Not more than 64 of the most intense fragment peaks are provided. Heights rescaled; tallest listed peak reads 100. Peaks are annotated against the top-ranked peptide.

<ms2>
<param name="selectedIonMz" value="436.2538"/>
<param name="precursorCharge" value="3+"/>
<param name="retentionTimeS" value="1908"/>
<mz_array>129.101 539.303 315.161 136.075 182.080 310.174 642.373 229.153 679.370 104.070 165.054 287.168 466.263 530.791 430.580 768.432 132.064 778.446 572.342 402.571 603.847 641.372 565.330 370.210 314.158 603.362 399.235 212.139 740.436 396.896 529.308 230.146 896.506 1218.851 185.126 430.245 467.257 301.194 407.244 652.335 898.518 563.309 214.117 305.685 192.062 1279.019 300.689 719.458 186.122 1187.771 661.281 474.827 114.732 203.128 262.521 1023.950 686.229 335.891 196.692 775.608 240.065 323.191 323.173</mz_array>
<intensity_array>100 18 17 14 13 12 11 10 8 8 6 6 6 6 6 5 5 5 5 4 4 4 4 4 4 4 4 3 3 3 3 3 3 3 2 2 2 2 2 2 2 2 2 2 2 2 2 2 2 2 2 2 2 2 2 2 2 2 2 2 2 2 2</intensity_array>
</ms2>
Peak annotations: {"Y immonium": 136.075, "y1": 182.080, "b2-H2O": 212.139, "b2": 230.146, "b3": 287.168, "b6-H2O++": 305.685, "y2": 310.174, "int. GNKV": 399.235, "y11+++": 402.571, "p-H2O+++": 430.245, "p-NH3+++": 430.580, "y4": 466.263, "b5": 529.308, "y10-NH3++": 530.791, "y10++": 539.303, "y5": 565.330, "y11++": 603.362, "y6": 679.370, "y7": 778.446, "b9": 898.518}
Proposed peptides:
- TKGNKVNVGVKY, 99%
Mods: none
Elemental formula: C58H99N17O17
Theoretical neutral mass: 1305.7405 Da
Mass error: -0.7 ppm
Share of listed intensity explained: 34%
Protein: Calponin-1 (CNN1, P51911)
Protein positions: 133-144
Residues the ladder does not order: N4-K5

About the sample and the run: The specimen is from Homo sapiens. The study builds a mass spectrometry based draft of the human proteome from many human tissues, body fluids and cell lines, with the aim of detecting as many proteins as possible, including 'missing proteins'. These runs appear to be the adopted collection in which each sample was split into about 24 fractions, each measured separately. Fragmentation type: HCD.